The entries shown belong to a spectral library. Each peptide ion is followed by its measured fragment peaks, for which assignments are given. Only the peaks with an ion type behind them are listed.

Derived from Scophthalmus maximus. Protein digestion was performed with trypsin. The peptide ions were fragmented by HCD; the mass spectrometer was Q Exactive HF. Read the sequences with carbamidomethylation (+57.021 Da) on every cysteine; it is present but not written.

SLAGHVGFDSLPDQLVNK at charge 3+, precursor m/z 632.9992
110.07	13	imm. H
120.08	14	imm. F
129.10	13	y1-H2O+
130.09	6	y1-NH3+
147.11	10	y1+
173.13	38	a2+
201.12	16	b2+
261.16	11	y2+
341.14	12	int PDQ
360.23	8	y3+
407.23	57	y7++
454.23	16	int LPDQ
466.24	5	b5+
473.31	4	y4+
477.23	4	b10-H2O++
553.30	9	int PDQLV
565.31	13	b6+
601.37	8	y5+
716.39	13	y6+
769.40	5	b8+
813.45	100	y7+
848.94	5	y16++
884.43	14	b9+
943.46	5	a10+
953.45	36	b10-H2O+
971.46	37	b10+
1066.53	11	b11-H2O+
1084.54	11	b11+
Reliability: high

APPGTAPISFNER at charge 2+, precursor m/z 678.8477
141.10	64	a2+
169.10	39	b2+
175.12	6	y1+
327.17	4	int PGTA
424.22	5	b5+
467.26	4	a6+
477.25	3	b6-H2O+
495.26	8	b6+
585.80	4	y11-H2O++
594.80	13	y11++
634.33	6	y12-H2O++
643.33	74	y12++
652.31	4	y5+
669.84	11	parent-H2O++
670.34	12	parent-NH3++
862.44	39	y7+
933.48	11	y8+
1034.52	6	y9+
1091.55	12	y10+
1170.59	6	y11-H2O+
1188.60	100	y11+
Reliability: high